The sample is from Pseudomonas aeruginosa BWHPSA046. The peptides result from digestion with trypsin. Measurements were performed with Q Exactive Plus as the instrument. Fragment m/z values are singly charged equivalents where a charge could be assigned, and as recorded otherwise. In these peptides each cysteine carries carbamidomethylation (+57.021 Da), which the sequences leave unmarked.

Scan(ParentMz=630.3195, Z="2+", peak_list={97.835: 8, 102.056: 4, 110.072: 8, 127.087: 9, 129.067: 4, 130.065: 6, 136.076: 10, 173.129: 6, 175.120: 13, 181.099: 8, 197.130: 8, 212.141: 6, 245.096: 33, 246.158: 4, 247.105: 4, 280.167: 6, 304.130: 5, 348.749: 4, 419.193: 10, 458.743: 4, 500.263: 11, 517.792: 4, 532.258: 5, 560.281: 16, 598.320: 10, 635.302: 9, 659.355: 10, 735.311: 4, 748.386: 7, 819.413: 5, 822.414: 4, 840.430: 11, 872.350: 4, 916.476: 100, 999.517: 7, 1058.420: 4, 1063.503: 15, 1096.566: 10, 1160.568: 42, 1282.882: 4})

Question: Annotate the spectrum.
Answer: 102.056 imm E; 175.120 y1; 197.130 b2; 245.096 internal PM[+15.9949]; 280.167 b3-CH4SO; 458.743 y8²⁺; 500.263 y9-CH4SO²⁺; 532.258 y9²⁺; 598.320 precursor-CH4SO²⁺; 635.302 y5; 748.386 y6; 819.413 y7; 916.476 y8; 999.517 y9-CH4SO; 1063.503 y9; 1096.566 y10-CH4SO; 1160.568 y10

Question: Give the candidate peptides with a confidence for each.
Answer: VPM[+15.9949]PALTEETR
Est. probability: 0.99

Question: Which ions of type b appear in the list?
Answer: b2.